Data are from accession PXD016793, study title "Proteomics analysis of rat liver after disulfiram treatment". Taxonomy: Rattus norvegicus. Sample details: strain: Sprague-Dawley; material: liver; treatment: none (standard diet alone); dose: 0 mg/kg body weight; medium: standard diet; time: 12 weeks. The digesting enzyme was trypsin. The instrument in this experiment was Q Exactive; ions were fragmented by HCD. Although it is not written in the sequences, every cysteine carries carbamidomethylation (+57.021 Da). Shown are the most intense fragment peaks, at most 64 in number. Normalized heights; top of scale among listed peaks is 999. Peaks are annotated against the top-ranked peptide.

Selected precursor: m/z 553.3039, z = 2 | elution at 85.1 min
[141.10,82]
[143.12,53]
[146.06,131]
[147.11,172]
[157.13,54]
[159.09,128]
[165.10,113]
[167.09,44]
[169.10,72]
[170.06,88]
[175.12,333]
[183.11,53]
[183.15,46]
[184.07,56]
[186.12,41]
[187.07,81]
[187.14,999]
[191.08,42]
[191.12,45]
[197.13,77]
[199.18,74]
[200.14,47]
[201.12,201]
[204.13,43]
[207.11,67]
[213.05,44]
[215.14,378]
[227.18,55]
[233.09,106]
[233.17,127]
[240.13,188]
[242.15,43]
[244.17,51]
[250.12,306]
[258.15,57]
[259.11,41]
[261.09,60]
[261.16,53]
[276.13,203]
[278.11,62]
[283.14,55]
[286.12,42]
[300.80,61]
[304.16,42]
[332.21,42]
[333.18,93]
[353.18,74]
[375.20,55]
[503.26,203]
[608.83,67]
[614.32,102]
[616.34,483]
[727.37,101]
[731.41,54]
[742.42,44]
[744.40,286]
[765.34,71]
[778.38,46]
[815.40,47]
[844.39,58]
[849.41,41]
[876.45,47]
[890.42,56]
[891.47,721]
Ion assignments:
  175.12 y1 +R
  304.16 y2 +E
  375.20 y3 +A
  503.26 y4 +Q
  616.34 y5 +I
  744.40 y6 +Q
  891.47 y7 +F
  215.14 b2 +TL
  731.41 b6
  727.37 y6-NH3
  197.13 b2-H2O
  187.14 a2
  242.15 int QI
  276.13 int FQ
Candidate peptides:
#1 TLFQIQAER | confident
PTMs: none | Chemical formula: C49H80N14O15 | Theoretical neutral mass: 1104.5928 Da | Explained intensity: 51% | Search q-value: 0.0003 | From protein: UDP-N-acetylglucosamine pyrophosphorylase 1 (Uap1, D3ZF39) | Position in protein: 134-142 | Precursor neutral mass: 1104.593 Da